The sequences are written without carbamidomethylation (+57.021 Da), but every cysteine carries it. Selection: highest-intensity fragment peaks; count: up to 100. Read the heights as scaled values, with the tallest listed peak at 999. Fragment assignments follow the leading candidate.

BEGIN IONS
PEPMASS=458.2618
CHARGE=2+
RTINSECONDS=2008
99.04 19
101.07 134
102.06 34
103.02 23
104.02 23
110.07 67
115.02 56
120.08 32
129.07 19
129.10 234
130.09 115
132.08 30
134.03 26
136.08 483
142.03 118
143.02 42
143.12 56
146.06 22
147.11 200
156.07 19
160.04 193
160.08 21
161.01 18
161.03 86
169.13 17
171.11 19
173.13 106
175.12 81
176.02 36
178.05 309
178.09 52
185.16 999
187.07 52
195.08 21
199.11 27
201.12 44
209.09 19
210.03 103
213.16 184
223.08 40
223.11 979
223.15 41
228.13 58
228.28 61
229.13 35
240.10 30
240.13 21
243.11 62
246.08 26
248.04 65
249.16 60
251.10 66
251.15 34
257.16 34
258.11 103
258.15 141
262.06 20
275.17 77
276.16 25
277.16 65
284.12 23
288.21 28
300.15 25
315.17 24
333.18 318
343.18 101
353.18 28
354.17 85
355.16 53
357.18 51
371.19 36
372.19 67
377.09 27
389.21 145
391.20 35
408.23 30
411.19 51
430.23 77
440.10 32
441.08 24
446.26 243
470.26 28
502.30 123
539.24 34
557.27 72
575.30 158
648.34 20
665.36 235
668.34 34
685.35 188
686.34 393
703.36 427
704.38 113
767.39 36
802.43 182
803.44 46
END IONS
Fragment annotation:
  147.11 y1
  276.16 y2
  333.18 y3
  446.26 y4
  575.30 y5
  703.36 y6
  802.43 y7
  213.16 b2
  470.26 b4
  129.10 y1-H2O
  130.09 y1-NH3
  258.15 y2-H2O
  315.17 y3-H2O
  685.35 y6-H2O
  686.34 y6-NH3
  343.18 y6-H2O^2+
  185.16 a2
  300.15 EIG internal
  353.18 QEI-H2O internal
  357.18 VQE internal
  371.19 QEI internal
  101.07 imm(Q)
  102.06 imm(E)
Peptide: LVQEIGEK [99%]
Modified residues: none | Formula: C40H70N10O14 | Share of listed intensity explained: 44% | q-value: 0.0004 | Neutral mass: 914.509 Da | Order not fixed by the main ion series: none

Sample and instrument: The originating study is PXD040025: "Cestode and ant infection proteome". The biological material was derived from Temnothorax nylanderi. The sample was digested using trypsin. Run on Q Exactive HF, fragmented with HCD.